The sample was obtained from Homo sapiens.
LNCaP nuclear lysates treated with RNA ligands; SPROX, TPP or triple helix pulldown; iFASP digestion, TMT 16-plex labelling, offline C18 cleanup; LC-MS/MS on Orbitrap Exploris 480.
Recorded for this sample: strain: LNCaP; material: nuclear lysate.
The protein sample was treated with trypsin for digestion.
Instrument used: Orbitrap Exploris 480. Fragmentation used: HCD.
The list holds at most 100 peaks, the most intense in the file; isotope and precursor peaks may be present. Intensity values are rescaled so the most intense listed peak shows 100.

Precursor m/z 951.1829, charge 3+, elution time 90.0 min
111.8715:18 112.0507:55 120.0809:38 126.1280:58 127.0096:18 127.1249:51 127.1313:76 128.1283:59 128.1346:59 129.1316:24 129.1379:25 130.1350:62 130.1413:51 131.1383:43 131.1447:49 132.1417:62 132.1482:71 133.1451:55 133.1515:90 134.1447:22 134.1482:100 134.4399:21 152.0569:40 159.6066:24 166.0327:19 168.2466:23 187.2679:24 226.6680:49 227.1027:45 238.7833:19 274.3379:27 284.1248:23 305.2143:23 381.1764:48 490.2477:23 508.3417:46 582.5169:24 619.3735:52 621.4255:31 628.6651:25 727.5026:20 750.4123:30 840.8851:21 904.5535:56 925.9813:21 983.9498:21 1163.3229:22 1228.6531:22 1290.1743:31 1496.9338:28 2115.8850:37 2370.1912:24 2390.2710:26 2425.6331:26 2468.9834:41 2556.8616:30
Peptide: [TMTpro]-SNLMMSLFEPGPEPLPWLGK[TMTpro] (0.90)
Modifications: a TMTpro tag on the N-terminus and a TMTpro tag on K20 | Chemical formula: C120[13C]14H209N25[15N]4O34S2 | Monoisotopic mass: 2850.5309 Da | Mass error: -1.4 ppm | Matched intensity: 61% | Bond coverage: 5 of 19 | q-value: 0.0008 | Source protein: Integrator complex subunit 14 (INTS14, Q96SY0) | Location: 346-365 | Measured neutral mass: 2850.527 Da
What each peak is: imm. F 120.0809, reporter ion 126.1280, reporter ion 127.1249, reporter ion 127.1313, reporter ion 128.1283, reporter ion 128.1346, reporter ion 129.1316, reporter ion 129.1379, reporter ion 130.1350, reporter ion 130.1413, reporter ion 131.1383, reporter ion 131.1447, reporter ion 132.1417, reporter ion 132.1482, reporter ion 133.1451, reporter ion 133.1515, reporter ion 134.1447, reporter ion 134.1482, int. EPG 284.1248, intact tag 305.2143, int. EPGP 381.1764, y2 508.3417, b3 619.3735, y3 621.4255, b4 750.4123, y5 904.5535